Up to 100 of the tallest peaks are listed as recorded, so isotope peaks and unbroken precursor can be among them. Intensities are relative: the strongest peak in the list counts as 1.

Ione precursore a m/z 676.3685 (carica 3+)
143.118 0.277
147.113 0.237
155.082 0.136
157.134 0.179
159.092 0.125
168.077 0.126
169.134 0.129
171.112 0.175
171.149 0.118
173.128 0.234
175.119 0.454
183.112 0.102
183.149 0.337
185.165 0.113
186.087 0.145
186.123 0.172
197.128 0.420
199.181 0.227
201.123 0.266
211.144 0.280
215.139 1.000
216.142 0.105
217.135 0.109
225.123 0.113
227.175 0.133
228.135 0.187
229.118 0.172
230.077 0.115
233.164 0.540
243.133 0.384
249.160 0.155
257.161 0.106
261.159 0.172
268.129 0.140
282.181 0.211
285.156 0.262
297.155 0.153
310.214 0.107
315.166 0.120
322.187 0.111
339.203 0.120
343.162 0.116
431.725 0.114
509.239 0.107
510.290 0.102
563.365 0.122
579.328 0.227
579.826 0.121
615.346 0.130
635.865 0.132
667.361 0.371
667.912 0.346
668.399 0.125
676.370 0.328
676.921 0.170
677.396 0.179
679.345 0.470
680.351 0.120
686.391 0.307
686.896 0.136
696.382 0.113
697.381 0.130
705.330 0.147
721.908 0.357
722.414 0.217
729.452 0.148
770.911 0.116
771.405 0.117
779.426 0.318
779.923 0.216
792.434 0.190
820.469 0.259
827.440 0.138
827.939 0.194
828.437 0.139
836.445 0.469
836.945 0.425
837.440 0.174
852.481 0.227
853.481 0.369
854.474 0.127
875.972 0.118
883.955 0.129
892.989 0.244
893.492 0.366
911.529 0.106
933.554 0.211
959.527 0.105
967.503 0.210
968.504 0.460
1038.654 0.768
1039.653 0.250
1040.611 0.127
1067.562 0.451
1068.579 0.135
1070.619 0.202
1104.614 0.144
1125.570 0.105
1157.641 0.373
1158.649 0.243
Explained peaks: 147.113 -> y1+ | 563.365 -> y4+ | 820.469 -> y6+ | 933.554 -> y7+ | 1070.619 -> y8+ | 1157.641 -> y9+ | 579.328 -> y9++ | 635.865 -> y10++ | 686.391 -> y11++ | 721.908 -> y12++ | 779.426 -> y13++ | 836.445 -> y14++ | 892.989 -> y15++ | 243.133 -> b2+ | 217.135 -> y3-NH3++ | 770.911 -> y13-NH3++ | 827.440 -> y14-H2O++ | 827.939 -> y14-NH3++ | 225.123 -> b2-H2O+ | 215.139 -> a2+ | 676.370 -> p+++ | 343.162 -> internal IND | 216.142 -> a2+ isotope | 579.826 -> y9++ isotope | 686.896 -> y11++ isotope | 722.414 -> y12++ isotope | 779.923 -> y13++ isotope | 828.437 -> y14-NH3++ isotope | 836.945 -> y14++ isotope | 837.440 -> y14++ 2nd isotope | 893.492 -> y15++ isotope | 1158.649 -> y9+ isotope
Best match: EIINDATISHLQELFRK
Confidence: confident
Alternative assignments: none in contention
Chemical formula: C90H147N25O28
Calculated monoisotopic mass: 2026.0847 Da
Intensity explained: 37%
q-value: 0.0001
Observed mass: 2026.084 Da

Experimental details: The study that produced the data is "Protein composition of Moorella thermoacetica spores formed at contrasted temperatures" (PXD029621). The sample analysed here came from Moorella thermoacetica ATCC 39073. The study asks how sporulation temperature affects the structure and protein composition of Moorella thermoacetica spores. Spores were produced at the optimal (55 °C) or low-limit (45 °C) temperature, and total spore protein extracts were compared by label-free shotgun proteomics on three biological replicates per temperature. The peptides come from proteins digested with trypsin. The mass spectrometer used was Exactive Plus, with HCD as the fragmentation method.